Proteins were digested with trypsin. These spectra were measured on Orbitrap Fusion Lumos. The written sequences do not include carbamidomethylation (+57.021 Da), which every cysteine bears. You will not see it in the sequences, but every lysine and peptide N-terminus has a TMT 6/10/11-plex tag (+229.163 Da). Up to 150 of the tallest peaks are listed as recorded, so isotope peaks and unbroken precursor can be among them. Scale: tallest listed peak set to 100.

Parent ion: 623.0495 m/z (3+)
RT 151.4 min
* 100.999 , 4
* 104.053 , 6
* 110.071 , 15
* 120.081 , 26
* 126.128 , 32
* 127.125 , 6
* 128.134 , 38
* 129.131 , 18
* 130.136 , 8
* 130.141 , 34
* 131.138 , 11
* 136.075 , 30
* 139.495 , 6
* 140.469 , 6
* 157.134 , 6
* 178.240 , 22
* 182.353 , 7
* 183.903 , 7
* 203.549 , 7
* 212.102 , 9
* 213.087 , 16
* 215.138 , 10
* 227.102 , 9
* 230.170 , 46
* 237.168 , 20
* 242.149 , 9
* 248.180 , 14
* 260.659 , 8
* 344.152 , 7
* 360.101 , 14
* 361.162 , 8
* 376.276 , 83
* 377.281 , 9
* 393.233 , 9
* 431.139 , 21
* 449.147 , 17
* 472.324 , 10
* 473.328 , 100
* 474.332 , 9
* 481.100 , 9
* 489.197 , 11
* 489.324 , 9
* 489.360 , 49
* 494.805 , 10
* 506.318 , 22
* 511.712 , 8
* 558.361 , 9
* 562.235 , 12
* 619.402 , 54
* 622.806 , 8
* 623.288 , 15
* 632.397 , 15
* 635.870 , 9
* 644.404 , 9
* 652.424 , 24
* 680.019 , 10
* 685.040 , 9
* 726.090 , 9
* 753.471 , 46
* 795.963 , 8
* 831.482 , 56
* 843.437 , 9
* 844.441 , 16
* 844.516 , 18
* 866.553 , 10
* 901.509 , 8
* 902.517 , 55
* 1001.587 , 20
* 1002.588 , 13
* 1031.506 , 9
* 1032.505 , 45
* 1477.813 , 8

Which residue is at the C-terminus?
That is lysine (K).

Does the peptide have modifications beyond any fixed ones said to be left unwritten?
Modifications to report: none.

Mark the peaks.
reporter ion 126.128
reporter ion 127.125
reporter ion 128.134
reporter ion 129.131
reporter ion 130.136
reporter ion 130.141
reporter ion 131.138
immonium Y 136.075
int. PD 213.087
int. IT 215.138
cleaved tag 230.170
y1 376.276
y1 iso1 377.281
b1 393.233
y2 489.360
b2 506.318
b3 619.402
y3 652.424
y4 753.471
b5 831.482
y5 866.553
b6 902.517
b7 1001.587
b7 iso1 1002.588

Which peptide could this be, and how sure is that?
1) YLLPDAVITYIK | 99%

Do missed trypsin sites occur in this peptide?
None.

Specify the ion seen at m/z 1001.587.
m/z 1001.587 represents b7, namely the first 7 residues (YLLPDAV), charge 1+.

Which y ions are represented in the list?
y1, y2, y3, y4 and y5.